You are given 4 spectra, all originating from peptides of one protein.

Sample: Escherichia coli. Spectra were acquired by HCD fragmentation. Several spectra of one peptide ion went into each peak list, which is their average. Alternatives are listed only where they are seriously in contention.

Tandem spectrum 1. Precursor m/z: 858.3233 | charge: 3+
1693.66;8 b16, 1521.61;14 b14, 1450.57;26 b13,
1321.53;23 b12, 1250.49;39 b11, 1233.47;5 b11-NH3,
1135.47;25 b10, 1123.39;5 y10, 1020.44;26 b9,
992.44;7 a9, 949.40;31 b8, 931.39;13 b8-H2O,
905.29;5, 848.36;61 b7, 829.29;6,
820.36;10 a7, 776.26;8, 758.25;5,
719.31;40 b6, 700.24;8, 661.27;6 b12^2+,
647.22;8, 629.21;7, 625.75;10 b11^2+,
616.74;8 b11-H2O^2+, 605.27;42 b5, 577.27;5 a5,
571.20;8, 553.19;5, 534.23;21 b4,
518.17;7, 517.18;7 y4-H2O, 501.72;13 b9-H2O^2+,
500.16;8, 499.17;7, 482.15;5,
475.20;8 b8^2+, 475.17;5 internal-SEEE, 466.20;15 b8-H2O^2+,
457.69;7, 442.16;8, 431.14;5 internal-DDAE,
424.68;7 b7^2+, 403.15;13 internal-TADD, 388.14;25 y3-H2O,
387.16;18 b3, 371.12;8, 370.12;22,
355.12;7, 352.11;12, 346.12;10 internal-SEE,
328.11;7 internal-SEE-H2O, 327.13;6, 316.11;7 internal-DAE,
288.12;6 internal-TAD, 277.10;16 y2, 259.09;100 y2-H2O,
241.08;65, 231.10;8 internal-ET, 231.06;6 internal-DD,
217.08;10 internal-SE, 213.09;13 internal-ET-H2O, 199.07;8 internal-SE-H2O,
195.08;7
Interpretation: RDDFANETADDAEAGDSEEEEEE (0.99)

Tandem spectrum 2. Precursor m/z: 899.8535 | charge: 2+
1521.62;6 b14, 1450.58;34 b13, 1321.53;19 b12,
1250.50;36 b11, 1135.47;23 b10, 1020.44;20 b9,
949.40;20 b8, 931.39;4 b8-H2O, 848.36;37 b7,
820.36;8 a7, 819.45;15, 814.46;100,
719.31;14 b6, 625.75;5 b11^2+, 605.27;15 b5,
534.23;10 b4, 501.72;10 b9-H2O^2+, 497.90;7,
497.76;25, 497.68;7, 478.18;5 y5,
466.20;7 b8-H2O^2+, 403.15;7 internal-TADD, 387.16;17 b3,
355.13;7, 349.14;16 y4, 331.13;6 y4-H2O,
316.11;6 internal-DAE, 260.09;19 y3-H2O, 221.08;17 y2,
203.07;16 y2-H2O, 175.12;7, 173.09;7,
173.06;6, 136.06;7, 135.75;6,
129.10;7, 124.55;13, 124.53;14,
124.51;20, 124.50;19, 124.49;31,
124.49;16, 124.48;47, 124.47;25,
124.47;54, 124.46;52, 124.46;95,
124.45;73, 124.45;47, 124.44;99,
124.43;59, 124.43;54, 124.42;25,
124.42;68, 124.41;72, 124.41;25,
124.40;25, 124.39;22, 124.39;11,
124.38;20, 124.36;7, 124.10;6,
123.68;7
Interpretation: RDDFANETADDAEAGDS (0.99)

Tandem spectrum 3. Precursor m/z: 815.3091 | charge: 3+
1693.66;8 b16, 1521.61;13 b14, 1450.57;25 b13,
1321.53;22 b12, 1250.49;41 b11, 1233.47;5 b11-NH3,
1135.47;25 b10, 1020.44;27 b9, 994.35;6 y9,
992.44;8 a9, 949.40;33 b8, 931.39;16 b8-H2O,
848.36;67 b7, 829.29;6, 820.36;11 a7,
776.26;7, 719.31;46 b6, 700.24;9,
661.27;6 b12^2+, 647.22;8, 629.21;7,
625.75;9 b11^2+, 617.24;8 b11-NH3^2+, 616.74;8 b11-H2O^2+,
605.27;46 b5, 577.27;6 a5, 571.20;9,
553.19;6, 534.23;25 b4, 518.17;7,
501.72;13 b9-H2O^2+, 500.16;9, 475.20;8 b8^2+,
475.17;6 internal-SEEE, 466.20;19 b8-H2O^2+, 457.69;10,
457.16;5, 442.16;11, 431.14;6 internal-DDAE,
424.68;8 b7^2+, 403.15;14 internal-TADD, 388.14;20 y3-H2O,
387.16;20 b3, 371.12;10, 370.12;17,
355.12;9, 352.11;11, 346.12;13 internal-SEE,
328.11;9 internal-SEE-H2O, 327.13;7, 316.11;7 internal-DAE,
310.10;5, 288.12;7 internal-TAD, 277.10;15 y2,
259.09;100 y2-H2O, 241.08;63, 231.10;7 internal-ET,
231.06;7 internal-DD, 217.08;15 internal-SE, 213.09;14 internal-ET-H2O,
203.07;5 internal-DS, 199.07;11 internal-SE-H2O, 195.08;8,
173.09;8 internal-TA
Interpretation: RDDFANETADDAEAGDSEEEEE (0.99)

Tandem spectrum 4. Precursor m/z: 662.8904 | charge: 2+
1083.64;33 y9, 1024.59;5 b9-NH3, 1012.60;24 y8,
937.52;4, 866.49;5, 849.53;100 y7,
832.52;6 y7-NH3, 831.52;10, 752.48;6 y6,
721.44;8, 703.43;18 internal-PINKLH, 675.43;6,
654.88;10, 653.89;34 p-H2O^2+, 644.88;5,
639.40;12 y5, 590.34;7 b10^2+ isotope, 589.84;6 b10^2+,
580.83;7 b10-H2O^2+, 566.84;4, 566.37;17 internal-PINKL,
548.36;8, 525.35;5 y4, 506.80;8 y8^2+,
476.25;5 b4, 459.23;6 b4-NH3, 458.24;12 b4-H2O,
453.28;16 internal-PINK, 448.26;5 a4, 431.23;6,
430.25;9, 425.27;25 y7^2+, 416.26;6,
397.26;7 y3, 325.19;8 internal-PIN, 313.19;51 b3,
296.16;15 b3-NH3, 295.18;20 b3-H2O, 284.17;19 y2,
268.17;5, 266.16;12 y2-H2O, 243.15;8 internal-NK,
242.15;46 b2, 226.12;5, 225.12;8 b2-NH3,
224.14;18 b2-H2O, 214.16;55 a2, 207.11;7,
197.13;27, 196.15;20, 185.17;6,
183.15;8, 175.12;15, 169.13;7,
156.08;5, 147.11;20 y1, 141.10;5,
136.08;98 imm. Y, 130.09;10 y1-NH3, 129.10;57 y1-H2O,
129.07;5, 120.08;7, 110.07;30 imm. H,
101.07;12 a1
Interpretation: QLAYPINKLHK (0.99)

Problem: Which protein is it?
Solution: Small ribosomal subunit protein bS6 (rpsF, P02358).

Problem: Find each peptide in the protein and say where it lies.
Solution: QLAYPINKLHK (46-56), RDDFANETADDAEAGDS (113-129), RDDFANETADDAEAGDSEEEEE (113-134), RDDFANETADDAEAGDSEEEEEE (113-135).

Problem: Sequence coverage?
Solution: 34 of 135 residues; coverage 25%.